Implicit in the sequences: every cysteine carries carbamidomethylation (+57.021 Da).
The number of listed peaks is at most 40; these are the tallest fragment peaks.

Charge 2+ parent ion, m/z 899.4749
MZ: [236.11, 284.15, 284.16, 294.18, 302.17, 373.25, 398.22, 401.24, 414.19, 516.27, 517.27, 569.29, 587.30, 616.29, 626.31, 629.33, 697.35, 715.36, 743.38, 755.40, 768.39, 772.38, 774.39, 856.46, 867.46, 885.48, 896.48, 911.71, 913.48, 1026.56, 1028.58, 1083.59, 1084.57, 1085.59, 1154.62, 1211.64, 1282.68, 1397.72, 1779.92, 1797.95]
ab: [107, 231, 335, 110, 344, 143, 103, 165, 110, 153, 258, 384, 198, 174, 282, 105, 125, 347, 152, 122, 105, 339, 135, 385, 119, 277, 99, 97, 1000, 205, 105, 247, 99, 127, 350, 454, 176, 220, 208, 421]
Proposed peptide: TSIVDAGAGIGLNSTFFK, probability 0.99
Theoretical neutral mass: 1796.9309 Da; Matched intensity: 76%; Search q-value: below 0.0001; Source protein: Glyceraldehyde-3-phosphate dehydrogenase (SAMN05444388_10260, A0A1M6XR97); Species: Flavobacterium johnsoniae; Residues whose order the peaks leave open: T1-I3, S14-F16, F17-K18
Identified fragments: 284.16 b3-H2O, 294.18 y2, 302.17 b3, 401.24 b4, 516.27 b5, 569.29 b6-H2O, 587.30 b6, 626.31 b7-H2O, 629.33 y5, 697.35 b8-H2O, 715.36 b8, 743.38 y6, 772.38 b9, 856.46 y7, 867.46 b10-H2O, 885.48 b10, 913.48 y8, 1026.56 y9, 1083.59 y10, 1154.62 y11, 1211.64 y12, 1282.68 y13, 1397.72 y14, 1797.95 prec

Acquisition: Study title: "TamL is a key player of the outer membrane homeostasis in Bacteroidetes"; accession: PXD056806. Organism(s): Flavobacterium johnsoniae. Conditions of this sample: medium: CYE medium. Enzyme: trypsin. The mass spectrometer was timsTOF Pro.